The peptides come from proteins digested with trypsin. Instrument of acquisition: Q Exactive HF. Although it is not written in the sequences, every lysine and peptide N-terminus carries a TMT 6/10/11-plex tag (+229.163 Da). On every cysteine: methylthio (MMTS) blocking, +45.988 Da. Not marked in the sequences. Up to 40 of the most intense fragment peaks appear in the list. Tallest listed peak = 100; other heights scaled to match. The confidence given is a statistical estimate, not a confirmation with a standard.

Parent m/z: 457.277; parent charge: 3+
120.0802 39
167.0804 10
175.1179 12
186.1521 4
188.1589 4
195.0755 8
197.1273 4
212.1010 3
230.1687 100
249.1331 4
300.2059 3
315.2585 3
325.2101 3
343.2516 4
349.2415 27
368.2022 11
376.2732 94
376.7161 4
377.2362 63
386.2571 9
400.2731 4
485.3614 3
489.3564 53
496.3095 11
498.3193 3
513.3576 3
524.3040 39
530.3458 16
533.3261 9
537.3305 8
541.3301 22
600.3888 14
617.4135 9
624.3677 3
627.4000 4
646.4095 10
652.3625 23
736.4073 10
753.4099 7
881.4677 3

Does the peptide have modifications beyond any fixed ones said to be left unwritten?
Nope.

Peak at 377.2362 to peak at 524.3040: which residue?
That is a gap of 147.0678, so it matches phenylalanine (F) (residue mass 147.0684).

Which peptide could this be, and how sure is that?
FFQTQIK (prob. 0.99)

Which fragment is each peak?
y1: 376.2732
y2: 489.3564
y3: 617.4135
b1: 377.2362
b2: 524.3040
b3: 652.3625
b4: 753.4099
b5: 881.4677
y3-NH3: 600.3888
a1: 349.2415
a2: 496.3095
a3: 624.3677
F immonium: 120.0802
cleaved tag: 230.1687
Likely interfering peptide: VGFLPPPGK/3 at m/z 457.29, with b2 386.2571, y3 530.3458, b3 533.3261, y4 627.4000, b4 646.4095